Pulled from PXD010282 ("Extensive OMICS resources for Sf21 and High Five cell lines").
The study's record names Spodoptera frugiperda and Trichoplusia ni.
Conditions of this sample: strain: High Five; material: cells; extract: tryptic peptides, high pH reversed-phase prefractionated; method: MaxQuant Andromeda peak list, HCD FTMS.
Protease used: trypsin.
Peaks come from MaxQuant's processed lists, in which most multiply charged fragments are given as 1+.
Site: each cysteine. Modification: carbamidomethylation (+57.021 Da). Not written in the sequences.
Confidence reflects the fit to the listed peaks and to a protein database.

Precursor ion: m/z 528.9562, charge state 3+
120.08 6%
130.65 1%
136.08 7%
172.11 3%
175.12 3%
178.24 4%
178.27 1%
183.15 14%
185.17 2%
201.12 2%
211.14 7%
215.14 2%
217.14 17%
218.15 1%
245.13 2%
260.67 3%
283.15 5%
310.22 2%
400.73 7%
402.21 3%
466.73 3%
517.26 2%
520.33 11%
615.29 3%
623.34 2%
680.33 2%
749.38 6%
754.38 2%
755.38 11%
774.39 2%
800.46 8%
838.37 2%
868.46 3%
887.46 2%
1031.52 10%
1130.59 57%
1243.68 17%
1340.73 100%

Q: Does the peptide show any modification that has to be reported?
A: Negative.

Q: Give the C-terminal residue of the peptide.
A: Arginine, written R.

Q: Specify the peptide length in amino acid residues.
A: 14 amino acid residues.

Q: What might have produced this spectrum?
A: MIPIVVEQTGRGER
Certainty: 99%
Could also be: none

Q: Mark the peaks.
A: y1 at 175.12 | int. IP-CO at 183.15 | int. IP at 211.14 | a2 at 217.14 | b2 at 245.13 | int. PIV at 310.22 | y7²⁺ at 402.21 | y8²⁺ at 466.73 | y9 at 1031.52 | y10 at 1130.59 | y11 at 1243.68 | y12 at 1340.73

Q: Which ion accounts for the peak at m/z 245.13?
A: Peak m/z 245.13 -> b2: the first 2 residues (MI), charge 1+.

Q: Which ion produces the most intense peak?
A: The peak at m/z 1340.73 comes from y12, that is, the last 12 residues (PIVVEQTGRGER), charge 1+.

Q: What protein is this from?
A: ATP-dependent Clp protease proteolytic subunit (SFRICE_035915, A0A2H1WVG1, Spodoptera frugiperda), residues 525 to 538; the same sequence is also encoded elsewhere (other genes: 2).